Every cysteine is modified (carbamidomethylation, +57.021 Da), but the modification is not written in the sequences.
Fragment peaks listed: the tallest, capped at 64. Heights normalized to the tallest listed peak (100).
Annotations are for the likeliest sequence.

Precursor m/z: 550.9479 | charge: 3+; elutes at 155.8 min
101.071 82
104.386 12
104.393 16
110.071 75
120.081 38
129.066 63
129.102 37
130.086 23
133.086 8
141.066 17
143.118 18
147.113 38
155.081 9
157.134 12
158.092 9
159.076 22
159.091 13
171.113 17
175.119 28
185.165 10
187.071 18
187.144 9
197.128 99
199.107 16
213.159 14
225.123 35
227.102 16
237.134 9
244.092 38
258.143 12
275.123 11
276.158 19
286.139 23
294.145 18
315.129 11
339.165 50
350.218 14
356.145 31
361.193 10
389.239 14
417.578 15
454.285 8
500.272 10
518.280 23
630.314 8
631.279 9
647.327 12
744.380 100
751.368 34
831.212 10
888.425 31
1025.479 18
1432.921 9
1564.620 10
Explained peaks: 101.071 -> a2 | 110.071 -> Imm-H | 120.081 -> Imm-F | 129.066 -> b2 | 158.092 -> y1-NH3 | 159.091 -> Imm-W | 175.119 -> y1 | 244.092 -> b3 | 286.139 -> DAV internal | 315.129 -> b4 | 339.165 -> y4-NH3²⁺ | 350.218 -> LVH internal | 361.193 -> y2 | 751.368 -> y5 | 888.425 -> y6 | 1025.479 -> y7
Best match: GADAVLVHHGWFWR
Confidence in the match: 0.99
Taxon: Bordetella bronchiseptica; Observed mass: 1649.822 Da

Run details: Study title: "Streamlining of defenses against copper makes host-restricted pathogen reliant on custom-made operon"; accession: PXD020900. Material from Bordetella bronchiseptica was analysed. Experimental condition: material: cells; medium: Stainer-Scholte medium. The peptides result from digestion with trypsin. Analysis was carried out on Q Exactive.